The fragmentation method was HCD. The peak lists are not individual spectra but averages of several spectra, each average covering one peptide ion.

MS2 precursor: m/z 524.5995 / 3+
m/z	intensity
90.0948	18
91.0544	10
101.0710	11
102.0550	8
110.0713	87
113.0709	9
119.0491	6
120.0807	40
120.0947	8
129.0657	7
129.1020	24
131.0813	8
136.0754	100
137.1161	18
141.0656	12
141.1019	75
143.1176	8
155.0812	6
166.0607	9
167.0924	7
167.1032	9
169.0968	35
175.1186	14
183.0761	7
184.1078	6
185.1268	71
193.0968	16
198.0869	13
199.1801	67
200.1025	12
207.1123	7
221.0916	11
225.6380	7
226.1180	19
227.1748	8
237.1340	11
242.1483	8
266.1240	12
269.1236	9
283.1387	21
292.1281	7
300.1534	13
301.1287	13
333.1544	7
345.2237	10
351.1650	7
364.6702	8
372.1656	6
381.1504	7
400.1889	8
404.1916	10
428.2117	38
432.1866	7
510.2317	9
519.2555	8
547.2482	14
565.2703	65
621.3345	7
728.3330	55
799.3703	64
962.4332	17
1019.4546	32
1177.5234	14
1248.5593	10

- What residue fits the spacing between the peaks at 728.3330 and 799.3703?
  The difference is 71.0373, which corresponds to alanine (A), residue mass 71.0371.

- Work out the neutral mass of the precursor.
  1570.777 Da, from (m/z − 1.00728) × 3.

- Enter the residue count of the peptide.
  A total of 14 residues.

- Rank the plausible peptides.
  LIPAGTGYAYHQDR[+10.0083]
Confidence: confident, 99%

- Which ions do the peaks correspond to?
  101.07 immonium Q | 110.07 immonium H | 129.07 internal AG | 136.08 immonium Y | 141.10 internal PA-CO | 169.10 internal PA | 185.13 y(1)+ | 193.10 internal GY-CO | 199.18 a(2)+ | 221.09 internal GY | 226.12 internal PAG | 227.17 b(2)+ | 266.12 internal HQ | 283.14 y(4)++ | 292.13 internal GYA | 300.15 y(2)+ | 301.13 internal YH | 364.67 y(5)++ | 372.17 internal AYH | 381.15 internal HQD | 400.19 y(6)++ | 428.21 y(3)+ | 510.23 y(8)++ | 547.25 internal PAGTGY | 565.27 y(4)+ | 728.33 y(5)+ | 799.37 y(6)+ | 962.43 y(7)+ | 1019.45 y(8)+ | 1177.52 y(10)+ | 1248.56 y(11)+